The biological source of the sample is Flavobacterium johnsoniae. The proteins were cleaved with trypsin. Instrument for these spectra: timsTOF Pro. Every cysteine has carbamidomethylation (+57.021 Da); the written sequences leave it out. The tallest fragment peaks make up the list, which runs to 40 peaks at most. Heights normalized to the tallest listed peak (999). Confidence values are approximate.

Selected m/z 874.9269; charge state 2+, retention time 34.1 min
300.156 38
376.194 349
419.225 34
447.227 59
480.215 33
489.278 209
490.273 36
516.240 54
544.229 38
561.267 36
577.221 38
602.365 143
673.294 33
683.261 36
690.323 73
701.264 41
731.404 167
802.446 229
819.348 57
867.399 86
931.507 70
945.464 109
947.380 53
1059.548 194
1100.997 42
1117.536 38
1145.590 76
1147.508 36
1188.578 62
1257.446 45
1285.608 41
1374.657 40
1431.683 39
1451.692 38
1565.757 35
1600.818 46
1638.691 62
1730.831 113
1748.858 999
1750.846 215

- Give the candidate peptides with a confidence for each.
  IADFNEEQAEIISNR
ID confidence: high, 99%

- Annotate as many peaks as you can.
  [(300.156, "b3"), (376.194, "y3"), (447.227, "b4"), (489.278, "y4"), (561.267, "b5"), (602.365, "y5"), (673.294, "b6-NH3"), (690.323, "b6"), (731.404, "y6"), (802.446, "y7"), (819.348, "b7"), (1059.548, "y9"), (1147.508, "b10"), (1188.578, "y10"), (1285.608, "y11-NH3"), (1431.683, "y12-H2O"), (1748.858, "prec")]

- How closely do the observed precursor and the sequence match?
  The calculated value is m/z 874.9261, and the resulting error is +0.9 ppm.